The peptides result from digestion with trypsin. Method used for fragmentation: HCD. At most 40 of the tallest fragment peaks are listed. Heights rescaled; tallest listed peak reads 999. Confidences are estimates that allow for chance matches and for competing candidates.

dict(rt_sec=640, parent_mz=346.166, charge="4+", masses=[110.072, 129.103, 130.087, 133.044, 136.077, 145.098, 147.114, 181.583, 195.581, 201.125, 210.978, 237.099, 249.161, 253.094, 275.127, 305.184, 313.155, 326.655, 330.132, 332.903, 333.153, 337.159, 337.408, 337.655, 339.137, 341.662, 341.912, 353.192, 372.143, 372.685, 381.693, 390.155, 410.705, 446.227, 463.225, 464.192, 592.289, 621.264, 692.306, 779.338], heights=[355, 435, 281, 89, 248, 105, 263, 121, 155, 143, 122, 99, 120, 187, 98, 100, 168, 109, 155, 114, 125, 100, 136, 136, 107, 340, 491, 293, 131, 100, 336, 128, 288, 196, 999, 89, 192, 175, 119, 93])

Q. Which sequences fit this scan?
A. DHHTADLC(cam)REK
How sure: almost certain, 99%

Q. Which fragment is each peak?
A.
  147.114 y1
  592.289 y4
  353.192 y5(2+)
  410.705 y6(2+)
  446.227 y7(2+)
  253.094 b2
  390.155 b3
  195.581 b3(2+)
  339.137 b6(2+)
  129.103 y1-H2O
  130.087 y1-NH3
  372.143 b3-H2O
  237.099 b4-H2O(2+)
  330.132 b6-H2O(2+)
  341.662 prec-H2O(4+)
  275.127 int. HH
  110.072 imm H
  133.044 imm C(cam)
  341.912 prec-H2O(4+) M+1